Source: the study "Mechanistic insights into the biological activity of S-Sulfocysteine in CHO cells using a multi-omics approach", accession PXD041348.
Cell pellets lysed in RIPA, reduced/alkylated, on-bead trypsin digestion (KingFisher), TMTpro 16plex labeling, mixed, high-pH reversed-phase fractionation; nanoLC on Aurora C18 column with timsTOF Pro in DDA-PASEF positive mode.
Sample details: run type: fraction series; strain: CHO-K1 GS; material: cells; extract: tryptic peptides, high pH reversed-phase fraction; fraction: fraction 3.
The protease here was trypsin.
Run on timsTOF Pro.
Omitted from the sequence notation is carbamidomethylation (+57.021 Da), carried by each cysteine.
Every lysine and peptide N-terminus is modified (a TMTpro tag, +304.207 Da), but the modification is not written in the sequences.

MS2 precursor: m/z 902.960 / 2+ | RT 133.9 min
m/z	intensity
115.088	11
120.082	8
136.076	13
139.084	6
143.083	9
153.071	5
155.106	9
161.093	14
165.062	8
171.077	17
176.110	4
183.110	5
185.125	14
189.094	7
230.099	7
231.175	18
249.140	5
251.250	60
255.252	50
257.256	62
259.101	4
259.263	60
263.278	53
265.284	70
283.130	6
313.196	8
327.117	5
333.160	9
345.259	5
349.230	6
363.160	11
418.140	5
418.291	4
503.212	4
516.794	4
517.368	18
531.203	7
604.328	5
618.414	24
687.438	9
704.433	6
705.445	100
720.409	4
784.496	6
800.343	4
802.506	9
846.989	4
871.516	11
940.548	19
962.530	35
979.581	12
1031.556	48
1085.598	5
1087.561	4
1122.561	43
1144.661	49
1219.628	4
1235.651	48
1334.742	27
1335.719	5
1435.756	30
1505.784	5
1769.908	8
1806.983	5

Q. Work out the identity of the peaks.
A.
283.130  y2
418.291  b1
517.368  b2
618.414  b3
705.445  b4
802.506  b5
962.530  b6
1122.561  b7
1235.651  b8
1435.756  b10
687.438  b4-H2O
784.496  b5-H2O
531.203  internal PCCI
136.076  imm(Y)

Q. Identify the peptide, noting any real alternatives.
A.
  LVTSPCCIVTSTY - very high, 99%

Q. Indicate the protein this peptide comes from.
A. Heat shock protein HSP 90-alpha (HSP90AA1, P46633), residues 593 to 605; it is shared, with other genes numbering 2.